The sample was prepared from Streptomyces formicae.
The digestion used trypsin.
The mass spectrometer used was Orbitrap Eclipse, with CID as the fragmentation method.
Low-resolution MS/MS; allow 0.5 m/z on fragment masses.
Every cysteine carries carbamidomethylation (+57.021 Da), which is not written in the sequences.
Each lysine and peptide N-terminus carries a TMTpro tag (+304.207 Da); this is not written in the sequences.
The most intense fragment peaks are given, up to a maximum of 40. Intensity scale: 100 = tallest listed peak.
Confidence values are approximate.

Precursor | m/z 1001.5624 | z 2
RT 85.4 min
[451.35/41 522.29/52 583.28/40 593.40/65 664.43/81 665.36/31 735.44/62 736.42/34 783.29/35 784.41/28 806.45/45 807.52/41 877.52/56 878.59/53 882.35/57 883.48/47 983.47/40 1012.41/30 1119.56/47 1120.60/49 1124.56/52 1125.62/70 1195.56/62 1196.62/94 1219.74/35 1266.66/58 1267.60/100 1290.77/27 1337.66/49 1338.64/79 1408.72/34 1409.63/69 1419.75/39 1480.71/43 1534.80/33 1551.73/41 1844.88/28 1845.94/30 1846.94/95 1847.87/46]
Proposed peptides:
  YDEAVELAAAAAAK as its M+1 isotope [0.90]
Elemental formula: C77[13C]14H147N17[15N]4O28; Explained intensity: 47%; Cleavages seen: 10 of 13
Marked peaks: 451.35 (y1); 522.29 (y2); 583.28 (b2); 593.40 (y3); 664.43 (y4); 665.36 (y4+i); 735.44 (y5); 736.42 (y5+i); 783.29 (b4); 806.45 (y6); 877.52 (y7); 882.35 (b5); 983.47 (a6); 1119.56 (y9); 1124.56 (b7); 1195.56 (b8); 1266.66 (b9); 1337.66 (b10); 1408.72 (b11)